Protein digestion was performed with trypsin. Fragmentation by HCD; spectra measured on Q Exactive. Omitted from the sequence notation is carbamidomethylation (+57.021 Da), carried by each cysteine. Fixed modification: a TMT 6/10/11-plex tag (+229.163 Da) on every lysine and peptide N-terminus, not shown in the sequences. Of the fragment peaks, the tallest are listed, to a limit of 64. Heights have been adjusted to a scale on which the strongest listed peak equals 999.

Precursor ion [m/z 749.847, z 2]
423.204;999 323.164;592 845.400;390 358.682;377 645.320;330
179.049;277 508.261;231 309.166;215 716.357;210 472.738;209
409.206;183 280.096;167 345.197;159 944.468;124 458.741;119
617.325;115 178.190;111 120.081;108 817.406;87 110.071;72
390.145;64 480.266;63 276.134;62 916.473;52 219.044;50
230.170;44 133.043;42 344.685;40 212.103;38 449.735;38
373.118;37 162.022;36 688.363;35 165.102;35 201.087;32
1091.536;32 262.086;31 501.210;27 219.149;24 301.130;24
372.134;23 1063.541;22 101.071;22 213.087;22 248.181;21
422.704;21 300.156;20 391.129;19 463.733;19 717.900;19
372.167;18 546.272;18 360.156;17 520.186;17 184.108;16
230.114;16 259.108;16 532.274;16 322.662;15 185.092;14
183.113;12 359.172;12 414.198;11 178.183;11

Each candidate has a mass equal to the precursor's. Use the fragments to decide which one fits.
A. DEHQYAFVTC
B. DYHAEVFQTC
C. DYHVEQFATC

Select B (DYHAEVFQTC). Matched fragment ions of the b and y series: 3 for A, 12 for B and 5 for C.

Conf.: very high, 99%
Interpreted peaks: 101.071 -> Imm-Q | 110.071 -> Imm-H | 120.081 -> Imm-F | 133.043 -> Imm-C(cam) | 179.049 -> y1 | 201.087 -> internal AE | 212.103 -> internal QT-H2O | 230.114 -> internal QT | 230.170 -> tag ion | 262.086 -> y2-H2O | 276.134 -> internal FQ | 280.096 -> y2 | 300.156 -> internal AEV | 301.130 -> internal YH | 345.197 -> b1 | 372.167 -> internal YHA | 390.145 -> y3-H2O | 391.129 -> y3-NH3 | 414.198 -> b5-H2O 2+ | 423.204 -> b5 2+ | 463.733 -> b6-H2O 2+ | 472.738 -> b6 2+ | 480.266 -> a2 | 501.210 -> internal YHAE | 508.261 -> b2 | 546.272 -> b7 2+ | 617.325 -> a3 | 645.320 -> b3 | 688.363 -> a4 | 716.357 -> b4 | 817.406 -> a5 | 845.400 -> b5 | 916.473 -> a6 | 944.468 -> b6 | 1063.541 -> a7 | 1091.536 -> b7